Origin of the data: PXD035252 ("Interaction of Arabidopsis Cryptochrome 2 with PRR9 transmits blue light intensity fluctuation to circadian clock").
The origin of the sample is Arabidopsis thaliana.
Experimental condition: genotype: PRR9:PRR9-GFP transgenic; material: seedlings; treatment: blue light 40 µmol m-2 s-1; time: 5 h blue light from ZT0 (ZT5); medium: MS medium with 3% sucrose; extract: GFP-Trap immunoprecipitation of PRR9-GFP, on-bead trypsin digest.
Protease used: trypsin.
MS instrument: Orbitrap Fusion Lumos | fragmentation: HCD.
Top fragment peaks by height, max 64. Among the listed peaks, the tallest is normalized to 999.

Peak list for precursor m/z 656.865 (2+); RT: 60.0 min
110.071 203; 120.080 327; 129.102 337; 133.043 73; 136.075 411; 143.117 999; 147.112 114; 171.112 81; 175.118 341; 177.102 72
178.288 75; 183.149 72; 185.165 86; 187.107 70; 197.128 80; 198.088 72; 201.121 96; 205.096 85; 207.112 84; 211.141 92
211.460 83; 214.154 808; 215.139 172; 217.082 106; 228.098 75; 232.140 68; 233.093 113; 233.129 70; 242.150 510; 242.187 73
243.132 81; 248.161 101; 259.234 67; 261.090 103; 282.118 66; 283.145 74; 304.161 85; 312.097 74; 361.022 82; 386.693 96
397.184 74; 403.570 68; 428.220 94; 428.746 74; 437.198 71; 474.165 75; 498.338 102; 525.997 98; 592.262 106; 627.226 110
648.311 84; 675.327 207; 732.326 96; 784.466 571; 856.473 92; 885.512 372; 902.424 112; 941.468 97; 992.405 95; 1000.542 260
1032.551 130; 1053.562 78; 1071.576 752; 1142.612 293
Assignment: (cam)-LAADTPLLTGQR (likely, 70%)
Observed mass: 1311.715 Da
Fragment annotation: 143.117 a1, 171.112 b1, 175.118 y1, 183.149 internal PL-CO, 197.128 internal LT-H2O, 211.141 internal PL, 214.154 a2, 215.139 internal LT, 217.082 internal DT, 242.150 b2, 784.466 y7, 885.512 y8, 1000.542 y9, 1053.562 y10-H2O, 1071.576 y10, 1142.612 y11